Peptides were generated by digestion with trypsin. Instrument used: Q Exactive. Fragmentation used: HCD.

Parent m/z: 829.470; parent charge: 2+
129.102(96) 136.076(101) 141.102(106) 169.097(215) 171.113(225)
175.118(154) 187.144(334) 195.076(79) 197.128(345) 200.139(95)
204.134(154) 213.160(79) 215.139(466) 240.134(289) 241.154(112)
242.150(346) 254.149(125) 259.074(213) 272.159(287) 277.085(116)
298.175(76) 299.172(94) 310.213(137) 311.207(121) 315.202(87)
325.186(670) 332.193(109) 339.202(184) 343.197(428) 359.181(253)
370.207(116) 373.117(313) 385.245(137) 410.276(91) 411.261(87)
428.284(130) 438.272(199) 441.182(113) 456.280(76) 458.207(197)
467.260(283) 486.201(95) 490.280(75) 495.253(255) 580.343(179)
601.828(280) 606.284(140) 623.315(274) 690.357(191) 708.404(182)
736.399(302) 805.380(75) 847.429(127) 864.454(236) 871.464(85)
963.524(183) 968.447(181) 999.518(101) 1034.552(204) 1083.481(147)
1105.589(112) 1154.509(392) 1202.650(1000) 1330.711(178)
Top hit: LTIGAPAAVQIQYQGK
Posterior probability: 99%
Modified residues: none | Molecular formula: C75H124N20O22 | Calculated mass: 1656.9199 Da | Intensity explained: 66% | Neutral mass: 1656.925 Da
Fragment ions:
129.102(96)[y1-H2O+] 136.076(101)[imm. Y] 141.102(106)[internal AP-CO] 169.097(215)[internal AP] 171.113(225)[internal IG]
175.118(154)[n/a] 187.144(334)[a2+] 195.076(79)[n/a] 197.128(345)[b2-H2O+] 200.139(95)[n/a]
204.134(154)[y2+] 213.160(79)[n/a] 215.139(466)[b2+] 240.134(289)[internal APA] 241.154(112)[n/a]
242.150(346)[internal QI] 254.149(125)[internal TIG-H2O] 259.074(213)[n/a] 272.159(287)[internal TIG] 277.085(116)[n/a]
298.175(76)[n/a] 299.172(94)[internal AVQ] 310.213(137)[b3-H2O+] 311.207(121)[n/a] 315.202(87)[n/a]
325.186(670)[n/a] 332.193(109)[y3+] 339.202(184)[internal IGAP] 343.197(428)[internal TIGA] 359.181(253)[n/a]
370.207(116)[internal QIQ] 373.117(313)[n/a] 385.245(137)[b4+] 410.276(91)[n/a] 411.261(87)[n/a]
428.284(130)[a5+] 438.272(199)[b5-H2O+] 441.182(113)[n/a] 456.280(76)[b5+] 458.207(197)[n/a]
467.260(283)[internal PAAVQ] 486.201(95)[n/a] 490.280(75)[n/a] 495.253(255)[y4+] 580.343(179)[internal PAAVQI]
601.828(280)[y11++] 606.284(140)[y5-NH3+] 623.315(274)[y5+] 690.357(191)[n/a] 708.404(182)[n/a]
736.399(302)[y6+] 805.380(75)[n/a] 847.429(127)[y7-NH3+] 864.454(236)[y7+] 871.464(85)[n/a]
963.524(183)[y8+] 968.447(181)[n/a] 999.518(101)[n/a] 1034.552(204)[y9+] 1083.481(147)[n/a]
1105.589(112)[y10+] 1154.509(392)[n/a] 1202.650(1000)[y11+] 1330.711(178)[y13+]